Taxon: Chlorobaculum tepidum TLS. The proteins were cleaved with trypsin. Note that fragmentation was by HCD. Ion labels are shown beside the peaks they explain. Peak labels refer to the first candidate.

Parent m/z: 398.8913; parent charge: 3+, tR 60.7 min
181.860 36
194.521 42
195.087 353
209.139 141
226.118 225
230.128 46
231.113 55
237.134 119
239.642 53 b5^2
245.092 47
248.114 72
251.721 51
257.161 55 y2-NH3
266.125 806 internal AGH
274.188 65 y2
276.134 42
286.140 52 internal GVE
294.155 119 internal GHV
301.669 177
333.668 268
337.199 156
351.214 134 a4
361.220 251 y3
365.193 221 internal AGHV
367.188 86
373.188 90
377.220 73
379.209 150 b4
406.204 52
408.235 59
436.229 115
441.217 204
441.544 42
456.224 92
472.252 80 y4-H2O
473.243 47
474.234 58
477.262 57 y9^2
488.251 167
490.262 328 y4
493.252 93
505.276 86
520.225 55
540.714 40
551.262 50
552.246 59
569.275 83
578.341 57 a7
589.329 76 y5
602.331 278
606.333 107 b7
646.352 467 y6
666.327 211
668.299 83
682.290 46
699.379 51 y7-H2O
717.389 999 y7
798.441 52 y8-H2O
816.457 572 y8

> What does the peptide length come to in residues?
It has 12 residues.

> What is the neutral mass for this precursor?
1193.652 Da [(m/z − 1.00728) × 3].

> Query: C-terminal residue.
R = arginine.

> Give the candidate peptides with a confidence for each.
IAGHVAGVESVR (confidence 0.99)

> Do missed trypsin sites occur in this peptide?
Missed sites: 0.

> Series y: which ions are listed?
y2, y3, y4, y5, y6, y7, y8 and y9.

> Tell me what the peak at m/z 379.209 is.
m/z 379.209 = b4; the first 4 residues (IAGH), charge 1+.

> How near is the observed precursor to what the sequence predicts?
Error in ppm: +0.3 (calculated m/z 398.8912).